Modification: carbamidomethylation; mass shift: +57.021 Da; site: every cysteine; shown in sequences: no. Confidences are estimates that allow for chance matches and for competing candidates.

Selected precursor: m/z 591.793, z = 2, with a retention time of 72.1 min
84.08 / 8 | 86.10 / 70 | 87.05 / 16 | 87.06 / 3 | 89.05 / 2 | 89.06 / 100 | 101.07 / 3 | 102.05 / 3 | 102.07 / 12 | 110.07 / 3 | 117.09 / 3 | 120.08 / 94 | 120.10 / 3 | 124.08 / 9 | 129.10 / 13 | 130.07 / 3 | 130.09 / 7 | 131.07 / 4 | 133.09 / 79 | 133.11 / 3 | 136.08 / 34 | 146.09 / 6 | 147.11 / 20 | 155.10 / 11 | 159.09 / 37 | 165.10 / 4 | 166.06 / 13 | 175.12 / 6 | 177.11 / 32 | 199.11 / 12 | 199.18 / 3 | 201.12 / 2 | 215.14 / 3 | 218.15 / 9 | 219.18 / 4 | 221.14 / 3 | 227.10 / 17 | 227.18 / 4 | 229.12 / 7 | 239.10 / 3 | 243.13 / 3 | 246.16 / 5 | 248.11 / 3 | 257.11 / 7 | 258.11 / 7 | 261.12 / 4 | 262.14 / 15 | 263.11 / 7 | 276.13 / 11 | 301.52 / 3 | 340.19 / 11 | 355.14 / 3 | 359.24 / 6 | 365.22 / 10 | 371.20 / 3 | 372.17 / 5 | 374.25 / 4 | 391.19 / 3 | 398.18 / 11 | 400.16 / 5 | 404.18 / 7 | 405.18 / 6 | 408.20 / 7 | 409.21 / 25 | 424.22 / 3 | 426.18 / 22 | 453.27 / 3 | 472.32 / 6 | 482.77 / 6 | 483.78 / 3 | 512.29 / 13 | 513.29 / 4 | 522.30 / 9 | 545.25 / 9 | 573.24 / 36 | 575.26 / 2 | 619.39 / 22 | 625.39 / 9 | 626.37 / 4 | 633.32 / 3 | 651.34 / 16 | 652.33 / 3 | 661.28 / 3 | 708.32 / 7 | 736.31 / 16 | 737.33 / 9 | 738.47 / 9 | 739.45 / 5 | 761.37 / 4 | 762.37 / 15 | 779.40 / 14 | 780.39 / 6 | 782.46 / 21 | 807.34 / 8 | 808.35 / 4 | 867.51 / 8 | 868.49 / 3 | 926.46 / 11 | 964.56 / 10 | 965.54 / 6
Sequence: (+27.99)-DIFQEIFDK (0.85)
Mods: formylation on the N-terminus
Monoisotopic mass: 1181.5605 Da
Matched intensity: 31%
Cleavages seen: 7 of 8
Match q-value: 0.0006
Protein: Isocitrate dehydrogenase [NADP], mitochondrial (IDH2, P48735)
Protein's organism: Homo sapiens
Measured neutral mass: 1181.571 Da
Order not shown by the fragments: D1-I2
Assigned peaks: y1 at 147.11; y2 at 262.14; y3 at 409.21; y4 at 522.30; y5 at 651.34; y6 at 779.40; y7 at 926.46; b2 at 257.11; b3 at 404.18; b5 at 661.28; y1-H2O at 129.10; y1-NH3 at 130.09; y3-H2O at 391.19; y5-H2O at 633.32; y6-H2O at 761.37; y6-NH3 at 762.37; b2-H2O at 239.10; a2 at 229.12; internal QEI at 371.20; internal FQE at 405.18; K-NH3 immonium at 84.08; L/I immonium at 86.10; Q immonium at 101.07; E immonium at 102.05; F immonium at 120.08

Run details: This one is from Homo sapiens. Pediatric focal segmental glomerulosclerosis patients were compared by steroid response to find proteins and pathways linked to steroid resistance. Formalin-fixed paraffin-embedded renal biopsies from steroid-sensitive and steroid-resistant patients were profiled by label-free LC-MS/MS proteomics. Recorded for this sample: material: kidney biopsy, formalin-fixed paraffin-embedded; clinical group: focal segmental glomerulosclerosis (children). The protein sample was treated with trypsin for digestion. Peptides were fragmented with HCD and the spectra were recorded on Q Exactive HF.